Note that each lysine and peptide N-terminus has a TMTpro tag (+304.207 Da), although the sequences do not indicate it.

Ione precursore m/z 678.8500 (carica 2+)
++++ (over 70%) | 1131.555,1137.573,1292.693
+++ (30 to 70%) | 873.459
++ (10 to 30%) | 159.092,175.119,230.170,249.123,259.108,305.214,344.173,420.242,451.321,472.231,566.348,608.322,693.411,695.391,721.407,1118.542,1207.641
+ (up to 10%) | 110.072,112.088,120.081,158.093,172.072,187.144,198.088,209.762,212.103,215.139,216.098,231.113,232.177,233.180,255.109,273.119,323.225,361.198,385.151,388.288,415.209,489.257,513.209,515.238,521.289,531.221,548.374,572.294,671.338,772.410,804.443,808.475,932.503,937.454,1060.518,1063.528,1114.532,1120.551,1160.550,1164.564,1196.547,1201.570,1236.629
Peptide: DTSIM[Oxidation]QWR
Match confidence: 99%
Chemical formula: C52[13C]7H94N14[15N]2O18S
Calculated monoisotopic mass: 1355.6828 Da
Mass error: +1.9 ppm
Backbone bonds with an ion: 7 of 7
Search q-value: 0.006
Interpreted peaks: 175.119 = y_1; 361.198 = y_2; 489.257 = y_3; 937.454 = y_7; 420.242 = b_1; 521.289 = b_2; 608.322 = b_3; 721.407 = b_4; 158.093 = y_1-NH3; 344.173 = y_2-NH3; 472.231 = y_3-NH3; 572.294 = y_4-CH4SO; 772.410 = y_6-CH4SO; 873.459 = y_7-CH4SO; 804.443 = b_5-CH4SO; 932.503 = b_6-CH4SO; 1164.564 = b_7-H2O; 693.411 = a_4; 112.088 = imm R-NH3; 159.092 = imm W; 305.214 = whole tag

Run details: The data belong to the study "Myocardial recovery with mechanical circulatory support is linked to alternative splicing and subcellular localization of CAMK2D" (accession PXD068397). Sample organism: Homo sapiens. Protease: trypsin. Source instrument: Q Exactive HF-X. Fragment m/z values are singly charged equivalents where a charge could be assigned, and as recorded otherwise.